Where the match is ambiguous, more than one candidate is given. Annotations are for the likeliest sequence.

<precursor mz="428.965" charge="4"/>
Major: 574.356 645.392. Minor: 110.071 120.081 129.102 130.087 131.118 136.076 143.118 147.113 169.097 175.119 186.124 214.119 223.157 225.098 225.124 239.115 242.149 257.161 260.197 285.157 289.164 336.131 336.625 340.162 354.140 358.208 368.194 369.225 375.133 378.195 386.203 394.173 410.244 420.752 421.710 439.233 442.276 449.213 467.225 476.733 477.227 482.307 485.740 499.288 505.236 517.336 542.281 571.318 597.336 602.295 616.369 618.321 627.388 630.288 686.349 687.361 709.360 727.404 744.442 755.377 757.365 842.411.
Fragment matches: 175.12: y1; 289.16: y2; 505.24: y4; 618.32: y5; 755.38: y6; 378.20: y6 2+; 842.41: y7; 421.71: y7 2+; 485.74: y8 2+; 542.28: y9 2+; 239.12: b2; 354.14: b3; 467.23: b4; 630.29: b5; 476.73: y8-H2O 2+; 477.23: y8-NH3 2+; 336.13: b3-H2O; 449.21: b4-H2O; 439.23: a4; 602.30: a5; 110.07: imm H; 136.08: imm Y
Rank 1: THDLYIQSHISENR
Assignment confidence: 0.99
PTMs: none
Molecular formula: C73H113N23O25
Calculated monoisotopic mass: 1711.8278 Da
Protein match: Guanine deaminase (Gda, Q9WTT6)
Position in protein: 232-245
Order taken from the database: T1-H2, S11-E12

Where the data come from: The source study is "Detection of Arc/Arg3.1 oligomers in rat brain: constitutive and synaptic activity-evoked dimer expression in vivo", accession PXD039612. The sample is from Rattus norvegicus. The digesting enzyme was trypsin. Acquired on Orbitrap Exploris 480 with HCD.